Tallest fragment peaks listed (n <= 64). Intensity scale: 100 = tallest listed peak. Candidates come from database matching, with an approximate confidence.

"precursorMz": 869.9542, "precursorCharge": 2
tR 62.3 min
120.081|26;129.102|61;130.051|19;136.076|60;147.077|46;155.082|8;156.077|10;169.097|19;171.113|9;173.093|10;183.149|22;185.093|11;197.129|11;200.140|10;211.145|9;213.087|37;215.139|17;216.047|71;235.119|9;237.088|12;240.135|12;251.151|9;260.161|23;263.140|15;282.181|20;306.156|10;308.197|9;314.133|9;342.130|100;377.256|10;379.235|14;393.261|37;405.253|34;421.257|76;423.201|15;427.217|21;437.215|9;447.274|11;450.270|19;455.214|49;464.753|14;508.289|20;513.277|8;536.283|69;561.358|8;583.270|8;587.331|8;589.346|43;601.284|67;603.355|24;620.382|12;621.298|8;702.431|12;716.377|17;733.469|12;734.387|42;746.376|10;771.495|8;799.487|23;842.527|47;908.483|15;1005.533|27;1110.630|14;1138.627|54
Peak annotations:
- 147.077: y1 +Q
- 260.161: y2 +I
- 601.284: y5 +PDE
- 908.483: y8 +PPI
- 1005.533: y9 +P
- 423.201: b4
- 536.283: b5 +I
- 734.387: b7 +PT
- 464.753: b9(2+) +PP
- 513.277: b10(2+) +P
- 1138.627: b11 +I
- 130.051: y1-NH3
- 583.270: y5-H2O
- 716.377: b7-H2O
- 129.102: a2
- 508.289: a5
- 1110.630: a11
- 308.197: internal PPI
- 342.130: internal PDE
- 405.253: internal PPPI
- 437.215: internal GEHI
- 455.214: internal IPDE
- 603.355: internal PTPPPI
Best match: VGEHIPTPPPIPDEIQ
Confidence: almost certain
Modified residues: none
Share of listed intensity explained: 48%
Bonds covered: 9 of 15
Protein match: Uncharacterized protein (HERILL_LOCUS118, A0A7R8U9L6)
Species: Hermetia illucens
Neutral mass: 1737.894 Da
Order not shown by the fragments: V1-H4, P6-T7, P12-E14

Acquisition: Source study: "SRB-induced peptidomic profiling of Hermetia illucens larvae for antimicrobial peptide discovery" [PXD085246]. Sample origin: Hermetia illucens. These are peptides measured without any protease digest. Instrument and fragmentation method: Q Exactive HF-X, HCD.